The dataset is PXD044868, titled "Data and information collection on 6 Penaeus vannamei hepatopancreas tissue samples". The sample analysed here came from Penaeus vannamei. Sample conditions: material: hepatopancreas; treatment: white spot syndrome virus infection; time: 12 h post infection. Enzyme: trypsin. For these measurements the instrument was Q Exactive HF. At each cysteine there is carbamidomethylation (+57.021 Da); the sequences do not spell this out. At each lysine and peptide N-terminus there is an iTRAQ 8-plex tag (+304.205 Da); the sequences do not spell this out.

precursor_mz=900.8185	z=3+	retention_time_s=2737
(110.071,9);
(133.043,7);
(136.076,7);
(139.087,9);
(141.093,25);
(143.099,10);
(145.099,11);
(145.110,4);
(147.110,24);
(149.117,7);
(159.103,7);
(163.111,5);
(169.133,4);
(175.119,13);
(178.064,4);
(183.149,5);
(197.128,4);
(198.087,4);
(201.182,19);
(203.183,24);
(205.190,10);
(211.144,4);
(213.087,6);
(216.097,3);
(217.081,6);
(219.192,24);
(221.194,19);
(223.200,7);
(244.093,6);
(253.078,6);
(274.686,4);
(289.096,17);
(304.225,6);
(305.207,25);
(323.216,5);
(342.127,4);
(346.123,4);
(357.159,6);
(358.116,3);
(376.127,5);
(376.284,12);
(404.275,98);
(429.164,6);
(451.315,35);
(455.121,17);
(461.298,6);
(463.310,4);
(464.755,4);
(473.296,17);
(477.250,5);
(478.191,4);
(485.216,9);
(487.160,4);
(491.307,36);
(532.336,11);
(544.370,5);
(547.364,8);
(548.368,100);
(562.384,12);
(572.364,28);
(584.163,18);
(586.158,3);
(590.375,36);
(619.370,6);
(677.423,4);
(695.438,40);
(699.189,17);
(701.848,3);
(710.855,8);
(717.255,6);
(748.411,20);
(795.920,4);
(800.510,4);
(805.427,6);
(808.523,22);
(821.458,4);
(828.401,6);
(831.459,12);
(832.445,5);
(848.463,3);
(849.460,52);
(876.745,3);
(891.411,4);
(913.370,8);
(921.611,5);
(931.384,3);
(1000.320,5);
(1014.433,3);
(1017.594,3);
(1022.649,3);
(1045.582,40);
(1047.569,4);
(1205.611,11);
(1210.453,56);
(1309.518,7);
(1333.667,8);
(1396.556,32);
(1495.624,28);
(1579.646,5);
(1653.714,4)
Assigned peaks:
451.315	y1
548.368	y2
274.686	y2++
695.438	y3
808.523	y4
921.611	y5
1022.649	y6
404.275	b1
461.298	b2
532.336	b3
619.370	b4
748.411	b5
849.460	b6
1045.582	b8
1205.611	b9
1333.667	b10
677.423	y3-H2O
831.459	b6-H2O
376.284	a1
821.458	a6
198.087	int(GAS-H2O)
216.097	int(GAS)
346.123	int(SEE)
357.159	int(PVC)
358.116	int(CQS-H2O)
376.127	int(CQS)
485.216	int(PVCQ)
133.043	immonium C(cam)
Proposed sequence: VGASETPVCQSEETLIFPK
P(correct): 0.99
Not ruled out: none close
Bond coverage: 15 of 18
Protein match: Protein spaetzle (C7M84_008914, A0A3R7QAA5)
Neutral mass: 2699.434 Da
Order not shown by the fragments: P7-V8, S11-E13